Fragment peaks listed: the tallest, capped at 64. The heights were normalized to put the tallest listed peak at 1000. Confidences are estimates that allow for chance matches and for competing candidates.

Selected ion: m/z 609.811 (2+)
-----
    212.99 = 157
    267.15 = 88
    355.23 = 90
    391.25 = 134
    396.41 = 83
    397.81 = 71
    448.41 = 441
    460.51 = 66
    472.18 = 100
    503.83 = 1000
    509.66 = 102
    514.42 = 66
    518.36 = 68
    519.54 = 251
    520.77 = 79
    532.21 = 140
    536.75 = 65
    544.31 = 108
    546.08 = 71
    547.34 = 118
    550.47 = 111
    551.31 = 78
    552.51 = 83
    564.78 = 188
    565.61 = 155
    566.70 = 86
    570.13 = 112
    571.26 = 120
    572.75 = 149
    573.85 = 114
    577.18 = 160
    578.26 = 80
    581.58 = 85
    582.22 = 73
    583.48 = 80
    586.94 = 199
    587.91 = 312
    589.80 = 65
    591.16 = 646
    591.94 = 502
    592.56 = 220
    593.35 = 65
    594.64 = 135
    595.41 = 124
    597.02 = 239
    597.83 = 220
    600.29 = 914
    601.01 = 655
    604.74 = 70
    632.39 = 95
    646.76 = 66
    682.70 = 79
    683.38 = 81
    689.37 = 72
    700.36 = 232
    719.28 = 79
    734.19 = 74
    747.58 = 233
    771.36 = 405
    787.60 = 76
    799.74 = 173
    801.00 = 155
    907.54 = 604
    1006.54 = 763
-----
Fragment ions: 391.25 = y3 +SER; 448.41 = y4 +G; 519.54 = y5 +A; 632.39 = y6 +L; 747.58 = y7 +D; 907.54 = y8 +C[Carbamidomethyl]; 1006.54 = y9 +V; 503.83 = y9²⁺; 212.99 = b2 +LV; 472.18 = b4 +VC[Carbamidomethyl]; 700.36 = b6 +DL; 771.36 = b7 +A; 601.01 = precursor-H2O²⁺
Peptide: LVVC[Carbamidomethyl]DLAGSER
P(correct): 0.99
Mods: carbamidomethylation on C4
Formula: C50H87N15O18S
Theoretical neutral mass: 1217.6074 Da
Protein: Kinesin-like protein (Tb06.28P18.680, Q585N4)
Residues: 259-269

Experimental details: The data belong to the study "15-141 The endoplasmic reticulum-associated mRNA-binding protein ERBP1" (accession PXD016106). This sample is of Trypanosoma brucei origin. Conditions of this sample: material: bloodstream-form cells, affinity-purified protein complexes; extract: tandem affinity purification eluate. The proteins had been digested by trypsin. Precursors were fragmented using CID; instrument: LTQ Orbitrap. MS2 resolution: low (0.5 m/z tolerance).